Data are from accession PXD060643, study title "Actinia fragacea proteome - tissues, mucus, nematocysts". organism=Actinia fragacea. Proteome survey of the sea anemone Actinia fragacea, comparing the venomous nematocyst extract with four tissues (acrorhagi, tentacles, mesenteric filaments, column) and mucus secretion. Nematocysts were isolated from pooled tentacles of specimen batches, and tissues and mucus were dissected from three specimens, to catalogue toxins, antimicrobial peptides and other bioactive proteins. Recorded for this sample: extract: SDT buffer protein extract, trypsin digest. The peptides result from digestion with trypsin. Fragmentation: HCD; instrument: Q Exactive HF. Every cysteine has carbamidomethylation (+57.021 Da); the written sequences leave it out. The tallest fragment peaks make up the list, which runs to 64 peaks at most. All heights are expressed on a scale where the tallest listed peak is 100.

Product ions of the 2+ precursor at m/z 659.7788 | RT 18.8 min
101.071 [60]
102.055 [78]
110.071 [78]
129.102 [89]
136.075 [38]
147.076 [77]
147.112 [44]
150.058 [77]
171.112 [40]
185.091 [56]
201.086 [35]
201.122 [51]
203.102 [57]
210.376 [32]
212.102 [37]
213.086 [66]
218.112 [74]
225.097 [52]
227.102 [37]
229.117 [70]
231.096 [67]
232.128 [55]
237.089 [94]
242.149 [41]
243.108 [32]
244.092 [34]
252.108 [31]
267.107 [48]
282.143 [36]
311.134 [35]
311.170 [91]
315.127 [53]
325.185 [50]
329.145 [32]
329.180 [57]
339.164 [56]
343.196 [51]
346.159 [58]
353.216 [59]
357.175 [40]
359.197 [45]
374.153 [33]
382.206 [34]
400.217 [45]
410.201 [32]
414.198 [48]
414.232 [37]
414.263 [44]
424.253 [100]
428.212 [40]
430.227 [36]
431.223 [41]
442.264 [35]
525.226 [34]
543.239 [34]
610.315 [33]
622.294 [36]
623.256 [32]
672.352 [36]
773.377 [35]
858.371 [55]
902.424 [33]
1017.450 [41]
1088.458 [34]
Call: ETTEAVNHAESM
Confidence in the match: 55%
Observed mass: 1317.543 Da
Labelled peaks:
ion	m/z
a(1)	102.06
Imm-H	110.07
y(1)	150.06
a(2)	203.10
b(2)-H2O	213.09
b(2)	231.10
y(2)	237.09
y(8)	858.37
y(10)	1088.46